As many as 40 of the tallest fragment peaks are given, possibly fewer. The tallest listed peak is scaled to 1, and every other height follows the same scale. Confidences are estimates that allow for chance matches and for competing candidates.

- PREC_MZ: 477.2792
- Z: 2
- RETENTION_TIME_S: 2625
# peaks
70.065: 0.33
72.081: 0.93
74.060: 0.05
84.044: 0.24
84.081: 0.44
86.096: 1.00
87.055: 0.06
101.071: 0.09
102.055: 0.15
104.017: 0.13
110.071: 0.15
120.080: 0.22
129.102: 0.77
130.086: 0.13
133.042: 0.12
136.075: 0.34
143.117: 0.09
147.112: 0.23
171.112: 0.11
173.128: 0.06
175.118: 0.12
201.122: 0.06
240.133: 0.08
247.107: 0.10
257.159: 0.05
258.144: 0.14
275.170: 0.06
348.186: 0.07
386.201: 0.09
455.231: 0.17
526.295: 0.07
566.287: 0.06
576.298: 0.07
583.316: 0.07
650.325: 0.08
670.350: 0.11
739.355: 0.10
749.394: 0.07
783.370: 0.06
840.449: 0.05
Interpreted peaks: y1+ (147.112), y3+ (275.170), y6+ (526.295), y7+ (583.316), y8+ (670.350), y10+ (840.449), b2+ (171.112), y1-H2O+ (129.102), y1-NH3+ (130.086), y3-H2O+ (257.159), y3-NH3+ (258.144), y7-NH3+ (566.287), a2+ (143.117), imm(P) (70.065), imm(K-NH3) (84.081), imm(L/I) (86.096)
Peptide call: IGLSGPPGAGK (very likely)
Formula: C42H72N12O13 | Precursor mass error: +10.1 ppm | Matched intensity: 51% | Bonds covered: 7 of 10 | Source protein: ArgK (MEDL_58301, A0A8S3UVS9) | Neutral mass: 952.544 Da | Residues the ladder does not order: P6-G8, A9-G10

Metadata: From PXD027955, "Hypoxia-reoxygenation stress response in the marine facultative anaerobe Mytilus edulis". The sample originates from Mytilus edulis. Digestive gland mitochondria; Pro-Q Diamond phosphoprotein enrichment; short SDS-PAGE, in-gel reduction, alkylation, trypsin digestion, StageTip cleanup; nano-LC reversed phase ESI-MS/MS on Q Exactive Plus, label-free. Experimental condition: material: digestive gland mitochondria; extract: phosphoprotein enrichment; treatment: hypoxia-reoxygenation (10 min anoxia, 15 min reoxygenation). Enzyme used for proteolysis: trypsin.